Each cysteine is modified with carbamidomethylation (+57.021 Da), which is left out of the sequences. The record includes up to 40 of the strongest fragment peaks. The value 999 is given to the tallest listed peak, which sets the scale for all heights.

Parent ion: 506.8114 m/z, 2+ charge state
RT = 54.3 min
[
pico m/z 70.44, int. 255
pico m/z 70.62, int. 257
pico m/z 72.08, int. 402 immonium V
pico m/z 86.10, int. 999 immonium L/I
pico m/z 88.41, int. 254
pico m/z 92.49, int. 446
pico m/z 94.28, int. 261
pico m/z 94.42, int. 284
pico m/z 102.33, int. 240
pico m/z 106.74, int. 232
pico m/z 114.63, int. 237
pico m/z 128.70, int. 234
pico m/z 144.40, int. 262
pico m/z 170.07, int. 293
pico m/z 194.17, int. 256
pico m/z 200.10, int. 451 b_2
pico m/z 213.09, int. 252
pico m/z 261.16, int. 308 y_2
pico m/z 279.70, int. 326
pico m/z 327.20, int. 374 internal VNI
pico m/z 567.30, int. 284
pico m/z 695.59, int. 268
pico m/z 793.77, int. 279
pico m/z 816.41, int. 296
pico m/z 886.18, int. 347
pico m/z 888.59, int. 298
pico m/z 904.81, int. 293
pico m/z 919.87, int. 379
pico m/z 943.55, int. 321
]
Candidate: AQVNILINK
Certainty: 90%
Not ruled out: none
Modifications: none
Chemical formula: C45H81N13O13
Theoretical neutral mass: 1011.6077 Da
Precursor error: +0.6 ppm
Share of listed intensity explained: 27%
Cleavages seen: 2 of 8
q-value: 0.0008
Source protein: Lysosome membrane protein 2-like (LOC115592573, A0A671V3F1)
Species: Sparus aurata
Measured neutral mass: 1011.608 Da

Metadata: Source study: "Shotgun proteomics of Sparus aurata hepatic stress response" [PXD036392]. The origin of the sample is Sparus aurata. Protease used: trypsin. Measurements were performed with Q Exactive as the instrument.